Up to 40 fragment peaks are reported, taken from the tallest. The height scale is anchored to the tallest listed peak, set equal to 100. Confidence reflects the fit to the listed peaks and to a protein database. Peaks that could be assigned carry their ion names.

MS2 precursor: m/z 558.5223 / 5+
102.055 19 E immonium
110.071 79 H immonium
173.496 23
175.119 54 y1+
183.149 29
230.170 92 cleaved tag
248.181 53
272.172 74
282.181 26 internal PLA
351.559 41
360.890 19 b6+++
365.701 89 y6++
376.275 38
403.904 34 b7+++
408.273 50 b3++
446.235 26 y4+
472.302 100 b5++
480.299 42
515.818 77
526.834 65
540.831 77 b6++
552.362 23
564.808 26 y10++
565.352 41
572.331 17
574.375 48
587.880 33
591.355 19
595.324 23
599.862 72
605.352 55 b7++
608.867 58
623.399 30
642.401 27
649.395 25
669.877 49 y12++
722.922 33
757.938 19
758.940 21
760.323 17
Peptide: [+229.1629]-K[+229.1629]LDAGHELQPLAIVDQRPSSR
Confidence: fairly confident, 90%
Could also be: none found
Precursor mass error: -0.4 ppm | Explained intensity: 46% | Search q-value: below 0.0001 | Protein: Gap junction alpha-1 protein (GJA1, Q29101) | Position in protein: 346-366 | Protein's organism: Sus scrofa | Observed mass: 2787.575 Da | Order taken from the database: K1-D3, A4-G5, L8-Q9, P10-L11, A12-D15, Q16-R17, P18-S20

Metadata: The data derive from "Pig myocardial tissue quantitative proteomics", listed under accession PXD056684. The sample originates from Sus scrofa domesticus. The sample: strain: Large White; material: myocardial tissue. The proteins had been digested by trypsin. Fragmentation by HCD; spectra measured on Orbitrap Fusion.